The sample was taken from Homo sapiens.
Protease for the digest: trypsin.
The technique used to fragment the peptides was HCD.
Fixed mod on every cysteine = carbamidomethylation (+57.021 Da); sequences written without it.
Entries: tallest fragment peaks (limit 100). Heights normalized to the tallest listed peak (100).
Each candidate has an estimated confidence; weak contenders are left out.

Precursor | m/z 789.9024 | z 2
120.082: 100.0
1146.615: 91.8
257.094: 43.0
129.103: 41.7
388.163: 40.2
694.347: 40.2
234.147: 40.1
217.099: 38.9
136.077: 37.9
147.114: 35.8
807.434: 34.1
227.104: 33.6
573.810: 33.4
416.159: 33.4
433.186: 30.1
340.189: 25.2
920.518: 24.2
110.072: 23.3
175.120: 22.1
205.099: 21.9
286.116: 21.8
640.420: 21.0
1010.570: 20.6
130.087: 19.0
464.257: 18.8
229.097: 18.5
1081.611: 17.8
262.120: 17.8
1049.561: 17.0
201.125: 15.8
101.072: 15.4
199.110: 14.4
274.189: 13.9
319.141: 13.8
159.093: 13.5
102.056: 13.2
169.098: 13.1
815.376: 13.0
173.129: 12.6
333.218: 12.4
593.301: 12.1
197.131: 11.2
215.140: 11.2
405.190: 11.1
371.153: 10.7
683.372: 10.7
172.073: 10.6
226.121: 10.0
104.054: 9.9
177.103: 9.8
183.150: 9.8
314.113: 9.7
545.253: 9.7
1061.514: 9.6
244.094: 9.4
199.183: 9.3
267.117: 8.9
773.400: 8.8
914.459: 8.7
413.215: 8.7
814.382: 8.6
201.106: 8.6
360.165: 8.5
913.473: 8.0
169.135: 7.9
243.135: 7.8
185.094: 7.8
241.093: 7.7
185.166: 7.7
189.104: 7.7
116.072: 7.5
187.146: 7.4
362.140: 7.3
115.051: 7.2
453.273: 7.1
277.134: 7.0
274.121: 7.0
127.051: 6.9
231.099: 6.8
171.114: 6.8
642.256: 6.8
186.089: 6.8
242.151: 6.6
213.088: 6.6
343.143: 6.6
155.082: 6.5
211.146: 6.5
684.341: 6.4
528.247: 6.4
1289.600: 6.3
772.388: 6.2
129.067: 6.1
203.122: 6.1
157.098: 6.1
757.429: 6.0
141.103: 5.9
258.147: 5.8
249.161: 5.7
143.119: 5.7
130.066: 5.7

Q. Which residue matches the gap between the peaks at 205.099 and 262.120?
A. Gap: 57.021 | Match: glycine (G) | Residue mass: 57.021

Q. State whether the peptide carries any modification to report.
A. Yes. Reportable: deamidation on Q11.

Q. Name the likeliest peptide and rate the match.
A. FGGGNPELLTQ(+0.98)MVSK
Reliability: 99%

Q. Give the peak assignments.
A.
* 120.082 = Imm-F
* 1146.615 = y10
* 129.103 = y1-H2O
* 694.347 = y6
* 234.147 = y2
* 147.114 = y1
* 807.434 = y7
* 573.810 = y10++
* 416.159 = b5-NH3
* 433.186 = b5
* 340.189 = internal PEL
* 920.518 = y8
* 205.099 = b2
* 286.116 = internal GGGN
* 130.087 = y1-NH3
* 464.257 = y4
* 229.097 = internal GGN
* 262.120 = b3
* 1049.561 = y9
* 319.141 = b4
* 102.056 = Imm-E
* 333.218 = y3
* 593.301 = y5
* 405.190 = a5
* 172.073 = internal GGG
* 104.054 = Imm-M
* 177.103 = a2
* 362.140 = internal TQ(+0.98)M
* 453.273 = internal PELL
* 642.256 = b7-NH3